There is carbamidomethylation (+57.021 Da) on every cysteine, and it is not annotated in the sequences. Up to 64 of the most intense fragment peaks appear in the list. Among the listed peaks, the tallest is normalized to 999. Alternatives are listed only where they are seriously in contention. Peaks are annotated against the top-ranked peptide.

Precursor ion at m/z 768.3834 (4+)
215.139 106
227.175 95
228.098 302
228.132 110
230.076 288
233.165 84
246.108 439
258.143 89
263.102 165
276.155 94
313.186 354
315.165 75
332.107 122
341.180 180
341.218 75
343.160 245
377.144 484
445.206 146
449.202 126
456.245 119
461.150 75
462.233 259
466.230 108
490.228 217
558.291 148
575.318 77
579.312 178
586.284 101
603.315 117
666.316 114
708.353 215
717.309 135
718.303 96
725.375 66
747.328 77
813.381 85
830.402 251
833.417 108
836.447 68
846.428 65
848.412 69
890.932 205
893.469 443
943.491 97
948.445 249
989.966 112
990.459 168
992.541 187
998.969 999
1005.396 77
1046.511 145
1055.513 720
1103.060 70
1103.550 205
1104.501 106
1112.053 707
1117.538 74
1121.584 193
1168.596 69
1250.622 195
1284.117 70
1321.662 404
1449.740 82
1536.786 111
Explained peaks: 276.155 is y2; 466.230 is y3; 579.312 is y4; 708.353 is y5; 836.447 is y6; 893.469 is y7; 992.541 is y8; 1121.584 is y9; 1250.622 is y10; 1321.662 is y11; 725.375 is y12++; 1536.786 is y13; 833.417 is y14++; 890.932 is y15++; 948.445 is y16++; 998.969 is y17++; 666.316 is y17+++; 1055.513 is y18++; 1112.053 is y19++; 1168.596 is y20++; 246.108 is b3; 848.412 is b8; 258.143 is y2-H2O; 449.202 is y3-NH3; 989.966 is y17-H2O++; 990.459 is y17-NH3++; 1046.511 is y18-H2O++; 1103.550 is y19-NH3++; 228.098 is b3-H2O; 341.180 is b4-H2O; 718.303 is b7-NH3; 830.402 is b8-H2O; 943.491 is b9-H2O; 215.139 is internal TI; 227.175 is internal IL; 228.132 is internal NI; 230.076 is internal DN; 263.102 is internal FD; 315.165 is internal GKE; 332.107 is internal TDD; 341.218 is internal NIL; 343.160 is internal DNI; 377.144 is internal FDN; 456.245 is internal DNIL; 461.150 is internal TDDE; 490.228 is internal IFDN
Possible sequences:
1. SGTIFDNILITDDESKAEEVGKELW[+3.9949]EK | favoured

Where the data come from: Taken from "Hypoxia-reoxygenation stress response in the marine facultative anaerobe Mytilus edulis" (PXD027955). Biological source: Mytilus edulis. Experimental condition: material: digestive gland mitochondria; extract: phosphoprotein enrichment; treatment: normoxic control. Proteins were cut into peptides with trypsin. The experiment used Q Exactive as its mass spectrometer.